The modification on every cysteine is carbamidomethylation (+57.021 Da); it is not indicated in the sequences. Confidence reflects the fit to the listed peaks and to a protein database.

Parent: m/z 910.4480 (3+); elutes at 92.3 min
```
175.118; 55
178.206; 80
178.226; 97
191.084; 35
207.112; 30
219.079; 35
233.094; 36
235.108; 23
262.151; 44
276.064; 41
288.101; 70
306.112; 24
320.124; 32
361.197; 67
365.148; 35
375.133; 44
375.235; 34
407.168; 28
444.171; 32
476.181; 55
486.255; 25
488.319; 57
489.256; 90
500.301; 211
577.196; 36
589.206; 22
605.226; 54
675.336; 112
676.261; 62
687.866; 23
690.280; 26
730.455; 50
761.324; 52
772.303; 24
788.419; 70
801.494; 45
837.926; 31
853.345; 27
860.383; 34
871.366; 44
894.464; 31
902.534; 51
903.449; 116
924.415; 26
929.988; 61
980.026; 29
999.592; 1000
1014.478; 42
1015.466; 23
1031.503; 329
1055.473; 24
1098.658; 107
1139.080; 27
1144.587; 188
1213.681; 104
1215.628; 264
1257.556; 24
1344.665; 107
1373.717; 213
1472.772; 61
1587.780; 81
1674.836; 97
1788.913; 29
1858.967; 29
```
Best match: MSSFGDFVALSDVCDVPTAK[GG]IISR
ID confidence: 99%
Modifications: a diglycine remnant of ubiquitin on K20
Elemental formula: C118H189N31O39S2
Monoisotopic mass: 2728.3200 Da
Intensity explained: 55%
Backbone bonds with an ion: 19 of 23
From protein: Bifunctional purine biosynthesis protein ATIC (ATIC, P31939)
Observed mass: 2728.322 Da
Order not fixed by the main ion series: M1-S2, G5-F7, S11-D12
Assigned peaks:
mz,ion
175.118,y1
191.084,a2
207.112,int SF-CO
219.079,b2
235.108,int SF
262.151,y2
276.064,int CD
288.101,b3-H2O
306.112,b3
320.124,int FGD
375.133,int DVC
375.235,y3
488.319,y4
500.301,y8++
730.455,y5
772.303,b7
801.494,y6
837.926,y14++
853.345,b8-H2O
871.366,b8
894.464,y15++
902.534,y7
929.988,y16++
999.592,y8
1055.473,b10
1098.658,y9
1139.080,y20++
1213.681,y10
1257.556,b12
1373.717,y11
1472.772,y12
1674.836,y14
1858.967,y16
Probably mixed in: MTDQEAIQDLWQWR, 2+, precursor 910.43. Ions: b2 233.094, y2 361.197, b4 476.181, y3 489.256, b5 605.226, y4 675.336, b6 676.261, y5 788.419, y6 903.449, y7 1031.503, y8 1144.587, y9 1215.628, y10 1344.665

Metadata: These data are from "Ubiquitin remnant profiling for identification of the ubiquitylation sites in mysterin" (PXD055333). Species of origin: Homo sapiens. Experimental condition: strain: HEK293T; material: cells; genotype: mysterin ATPase mutant (K2426A/K2775A) overexpression; extract: K-ε-GG ubiquitin remnant peptide enrichment. The proteins had been digested by trypsin. MS/MS on Orbitrap Fusion Lumos, fragmentation by HCD.